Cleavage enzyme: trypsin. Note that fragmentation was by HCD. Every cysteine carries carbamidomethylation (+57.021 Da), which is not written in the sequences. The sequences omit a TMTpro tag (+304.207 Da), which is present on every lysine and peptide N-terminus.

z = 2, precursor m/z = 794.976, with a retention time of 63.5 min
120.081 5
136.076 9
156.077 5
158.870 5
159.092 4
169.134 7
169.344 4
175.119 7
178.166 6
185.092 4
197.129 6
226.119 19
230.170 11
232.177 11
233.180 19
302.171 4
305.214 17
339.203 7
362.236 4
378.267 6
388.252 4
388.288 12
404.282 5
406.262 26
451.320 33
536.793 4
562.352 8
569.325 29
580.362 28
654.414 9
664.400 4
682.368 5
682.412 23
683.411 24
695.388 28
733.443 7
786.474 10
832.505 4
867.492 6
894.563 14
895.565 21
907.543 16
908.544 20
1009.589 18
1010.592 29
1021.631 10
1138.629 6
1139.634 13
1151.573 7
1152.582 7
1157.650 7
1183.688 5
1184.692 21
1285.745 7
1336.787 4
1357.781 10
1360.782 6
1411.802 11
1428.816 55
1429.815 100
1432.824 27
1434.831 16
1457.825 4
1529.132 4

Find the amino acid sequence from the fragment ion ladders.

For the precursor at m/z 794.976 in charge state 2+, the neutral mass is 1587.937 Da.

Reading from the C-terminal end, the y series starts at water plus a proton (19.018):
y1 451.320: +432.302 = K(+304.21)
y2 580.362: +129.042 = E
y3 695.388: +115.026 = D
y5 907.543: +212.155 = a mass that would fit L/I + V
y7 1183.688: +276.145 = a mass that would fit L/I + Y
Spacing between the final y ion and MH+: 405.26 = T with the terminal +304.21

Beginning at a proton (1.007), read the b ions from the N-terminus:
b1 406.262: +405.255 = T with the terminal +304.21
b2 569.325: +163.063 = Y
b3 682.412: +113.087 = L/I
b5 894.563: +212.151 = a mass that would fit L/I + V
b6 1009.589: +115.026 = D
b7 1138.629: +129.040 = E
(MH+ - H2O) less the final b ion: 432.31 = K(+304.21)

These singly charged ions give only part of the sequence: TYL(212.151 Da)DEK. Read L as L or I.

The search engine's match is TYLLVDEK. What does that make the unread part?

Gap 212.151 -> LV (212.152)
Its calculated mass is 1587.937 Da, and the precursor gives 1587.937.

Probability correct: 99%
Fragment matches: {"451.320": "y1+ +K", "580.362": "y2+ +E", "695.388": "y3+ +D", "907.543": "y5+ +LV", "1183.688": "y7+ +YL", "406.262": "b1+ +T", "569.325": "b2+ +Y", "682.412": "b3+ +L", "894.563": "b5+ +LV", "1009.589": "b6+ +D", "1138.629": "b7+ +E", "562.352": "y2-H2O+", "664.400": "b3-H2O+", "378.267": "a1+", "654.414": "a3+", "136.076": "imm(Y)", "305.214": "tag ion"}